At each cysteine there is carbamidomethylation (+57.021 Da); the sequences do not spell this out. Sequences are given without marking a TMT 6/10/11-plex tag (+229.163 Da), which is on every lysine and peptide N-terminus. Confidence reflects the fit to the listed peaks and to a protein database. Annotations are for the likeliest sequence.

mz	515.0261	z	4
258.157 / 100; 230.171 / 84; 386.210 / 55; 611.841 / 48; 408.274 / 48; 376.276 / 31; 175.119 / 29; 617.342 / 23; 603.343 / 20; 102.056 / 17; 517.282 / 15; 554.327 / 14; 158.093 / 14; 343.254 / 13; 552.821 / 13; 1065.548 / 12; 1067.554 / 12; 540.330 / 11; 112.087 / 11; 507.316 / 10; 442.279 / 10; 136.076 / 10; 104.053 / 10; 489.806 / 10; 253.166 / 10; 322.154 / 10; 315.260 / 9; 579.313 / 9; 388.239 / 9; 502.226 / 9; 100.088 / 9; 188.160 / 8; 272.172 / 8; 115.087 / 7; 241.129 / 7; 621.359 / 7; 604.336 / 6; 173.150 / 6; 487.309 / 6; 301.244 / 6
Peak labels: imm E 102.056, imm M 104.053, imm R-NH3 112.087, imm Y 136.076, y1-NH3 158.093, y1 175.119, whole tag 230.171, y2-CH4SO 258.157, a1 315.260, y2 322.154, b1 343.254, b3²⁺ 408.274, b4²⁺ 489.806, y4-CH4SO 502.226, b5²⁺ 554.327, b10³⁺ 579.313, b6²⁺ 611.841
Suggested sequence: LKDYEDLREDM[+15.9949]R
Probability: 99%
Formula: C82[13C]8H147N21[15N]2O29S | Share of listed intensity explained: 60% | Precursor neutral mass: 2056.075 Da | Residues whose order the peaks leave open: K2-D3, L7-D10

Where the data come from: Taxonomy: Mus musculus. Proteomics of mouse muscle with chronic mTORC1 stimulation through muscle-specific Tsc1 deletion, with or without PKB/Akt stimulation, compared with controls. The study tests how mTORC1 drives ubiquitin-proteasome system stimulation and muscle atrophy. Gastrocnemius or tibialis anterior lysed in SDC, trypsin digested, TMT 10-plex labeled, high-pH fractionated into 12 fractions; nanoLC (EASY-nLC 1000, C18, 90 min gradient) on Q Exactive HF, HCD. Experimental condition: material: skeletal muscle. Enzyme: trypsin. Instrument used: Q Exactive HF.